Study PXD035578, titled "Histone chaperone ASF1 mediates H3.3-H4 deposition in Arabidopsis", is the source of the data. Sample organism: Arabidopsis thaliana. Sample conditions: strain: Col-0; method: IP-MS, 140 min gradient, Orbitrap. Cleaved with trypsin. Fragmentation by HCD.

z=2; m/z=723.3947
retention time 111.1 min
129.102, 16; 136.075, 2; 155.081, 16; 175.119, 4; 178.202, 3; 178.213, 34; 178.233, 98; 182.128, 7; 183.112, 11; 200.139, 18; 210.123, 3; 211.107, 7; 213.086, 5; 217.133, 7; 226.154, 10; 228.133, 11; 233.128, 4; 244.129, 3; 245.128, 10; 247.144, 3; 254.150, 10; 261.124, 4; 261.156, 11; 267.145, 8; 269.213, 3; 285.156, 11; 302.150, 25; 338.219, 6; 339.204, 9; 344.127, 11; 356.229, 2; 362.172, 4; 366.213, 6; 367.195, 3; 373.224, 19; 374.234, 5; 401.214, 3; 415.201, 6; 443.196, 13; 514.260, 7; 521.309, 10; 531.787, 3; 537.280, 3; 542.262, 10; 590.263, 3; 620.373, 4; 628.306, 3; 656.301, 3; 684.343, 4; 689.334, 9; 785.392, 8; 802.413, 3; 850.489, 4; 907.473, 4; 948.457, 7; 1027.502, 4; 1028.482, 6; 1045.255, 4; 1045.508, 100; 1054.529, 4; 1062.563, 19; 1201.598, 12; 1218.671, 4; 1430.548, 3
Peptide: QVGVPDMVVFLNK, 99%
Mods: none
Formula: C66H108N16O18S
Residues the ladder does not order: Q1-V2, P5-D6, M7-V8, N12-K13
Ion assignments:
| m/z | ion |
|---|---|
| 261.156 | y2+ +NK |
| 374.234 | y3+ +L |
| 521.309 | y4+ +F |
| 620.373 | y5+ +V |
| 850.489 | y7+ +MV |
| 1062.563 | y9+ +PD |
| 531.787 | y9++ |
| 1218.671 | y11+ +GV |
| 228.133 | b2+ +QV |
| 285.156 | b3+ +G |
| 129.102 | y1-H2O+ |
| 244.129 | y2-NH3+ |
| 356.229 | y3-H2O+ |
| 210.123 | b2-H2O+ |
| 211.107 | b2-NH3+ |
| 267.145 | b3-H2O+ |
| 366.213 | b4-H2O+ |
| 367.195 | b4-NH3+ |
| 907.473 | b9-H2O+ |
| 1054.529 | b10-H2O+ |
| 200.139 | a2+ |
| 254.150 | internal GVP |
| 344.127 | internal PDM |
| 443.196 | internal VPDM |
| 542.262 | internal PDMVV |
| 689.334 | internal PDMVVF |